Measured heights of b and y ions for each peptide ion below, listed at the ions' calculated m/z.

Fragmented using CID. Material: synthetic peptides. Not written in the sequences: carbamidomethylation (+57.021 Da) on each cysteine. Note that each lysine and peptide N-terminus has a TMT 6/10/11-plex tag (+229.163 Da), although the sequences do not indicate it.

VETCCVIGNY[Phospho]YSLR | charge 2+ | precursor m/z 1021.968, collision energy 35
329.239 9 b1
375.235 3 y3
458.281 20 b2
476.700 2 y7++
538.298 6 y4
559.329 7 b3
662.791 1 y10++
719.360 13 b4
742.807 1 y11++
781.328 8 y5
793.331 1 y12++
857.852 3 y13++
879.390 28 b5
895.371 10 y6
952.392 100 y7
978.459 66 b6
1065.476 39 y8
1091.543 73 b7
1148.564 10 b8
1164.545 12 y9
1262.607 11 b9
1324.576 8 y10
1484.606 5 y11
1505.637 6 b10
1585.654 19 y12
1668.700 4 b11
1714.696 7 y13
1755.732 1 b12
1868.816 7 b13

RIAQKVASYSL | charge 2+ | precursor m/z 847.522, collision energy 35
386.271 10 b1
499.355 2 b2
528.358 32 b5++
562.829 2 y8++
570.393 5 b3
577.892 52 b6++
598.348 1 y9++
613.411 72 b7++
639.335 11 y6
654.890 2 y10++
656.927 93 b8++
698.451 9 b4
738.459 94 b9++
781.975 100 b10++
996.593 9 y7
1055.709 4 b5
1124.651 7 y8
1154.777 6 b6
1195.688 9 y9
1225.814 7 b7
1308.772 12 y10
1312.847 2 b8

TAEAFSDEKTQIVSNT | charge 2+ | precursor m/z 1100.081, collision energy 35
331.218 2 b1
402.255 4 b2
531.298 12 b3
560.332 5 y8++
602.335 11 b4
624.854 4 y9++
682.367 1 y10++
719.385 8 b9++
725.883 3 y11++
749.403 10 b5
762.399 3 y7
769.909 7 b10++
799.417 4 y12++
833.938 71 b11++
834.936 13 y13++
836.435 8 b6
890.480 100 b12++
899.457 5 y14++
934.976 10 y15++
940.014 96 b13++
951.462 44 b7
983.530 39 b14++
1040.552 73 b15++
1080.505 11 b8
1119.657 7 y8
1248.700 23 y9
1363.727 4 y10
1437.763 6 b9
1450.759 10 y11
1538.810 1 b10
1597.827 5 y12
1666.869 3 b11
1668.864 6 y13
1779.953 2 b12
1797.907 2 y14
1868.944 1 y15

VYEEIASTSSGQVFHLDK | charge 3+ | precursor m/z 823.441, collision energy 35
329.239 8 b1
371.226 18 y4++
376.276 75 y1
444.761 14 y5++
491.303 65 y2
492.302 19 b2
494.295 10 y6++
558.324 2 y7++
586.835 8 y8++
604.387 99 y3
621.345 18 b3
630.351 13 y9++
673.867 12 y10++
724.391 11 y11++
741.446 93 y4
750.387 51 b4
767.907 17 y12++
803.425 17 y13++
859.967 13 y14++
863.471 48 b5
888.514 100 y5
924.489 16 y15++
932.968 70 b15++
934.508 78 b6
987.582 25 y6
989.010 15 y16++
989.510 43 b16++
1021.540 26 b7
1047.023 55 b17++
1070.542 25 y17++
1115.641 5 y7
1122.588 9 b8
1172.662 10 y8
1209.620 5 b9
1259.695 8 y9
1296.652 3 b10
1346.727 6 y10
1353.674 4 b11
1447.774 2 y11
1481.732 12 b12
1534.806 2 y12
1580.801 14 b13
1605.843 2 y13
1727.869 12 b14

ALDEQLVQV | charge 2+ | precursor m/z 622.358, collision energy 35
246.145 26 y2
345.213 6 y3
458.297 49 y4
786.419 10 b5
899.504 33 b6
998.572 100 b7